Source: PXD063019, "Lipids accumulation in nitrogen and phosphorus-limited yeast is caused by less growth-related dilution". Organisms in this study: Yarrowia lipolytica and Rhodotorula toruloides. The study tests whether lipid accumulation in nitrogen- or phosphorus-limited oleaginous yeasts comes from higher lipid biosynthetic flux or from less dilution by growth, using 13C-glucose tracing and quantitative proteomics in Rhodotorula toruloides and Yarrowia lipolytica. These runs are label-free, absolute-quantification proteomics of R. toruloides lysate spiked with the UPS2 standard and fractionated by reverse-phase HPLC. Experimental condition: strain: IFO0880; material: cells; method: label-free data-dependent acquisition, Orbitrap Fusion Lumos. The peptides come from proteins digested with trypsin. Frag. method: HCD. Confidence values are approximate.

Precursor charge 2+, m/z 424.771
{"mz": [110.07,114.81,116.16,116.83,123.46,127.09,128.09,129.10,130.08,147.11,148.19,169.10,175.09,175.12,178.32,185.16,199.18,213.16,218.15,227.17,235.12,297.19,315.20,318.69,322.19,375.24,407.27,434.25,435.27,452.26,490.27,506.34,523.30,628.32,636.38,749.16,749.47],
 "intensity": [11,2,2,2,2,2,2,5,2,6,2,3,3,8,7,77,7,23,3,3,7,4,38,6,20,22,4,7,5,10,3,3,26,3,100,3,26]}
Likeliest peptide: VLLAHPAK
Estimated probability: 99%
Chemical formula: C40H69N11O9; Calculated mass: 847.5280 Da; Intensity explained: 89%; Bonds covered: 7 of 7; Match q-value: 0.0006; Observed mass: 847.527 Da
Fragment ions: 110.07 imm(H), 129.10 y1-H2O, 130.08 y1-NH3, 147.11 y1, 169.10 PA internal, 185.16 a2, 199.18 LL-CO internal, 213.16 b2, 218.15 y2, 227.17 LL internal, 235.12 HP internal, 297.19 y3-H2O, 315.20 y3, 318.69 y6^2, 322.19 LAH internal, 375.24 y7^2, 434.25 y4-H2O, 435.27 LLAH internal, 452.26 y4, 523.30 y5, 636.38 y6, 749.47 y7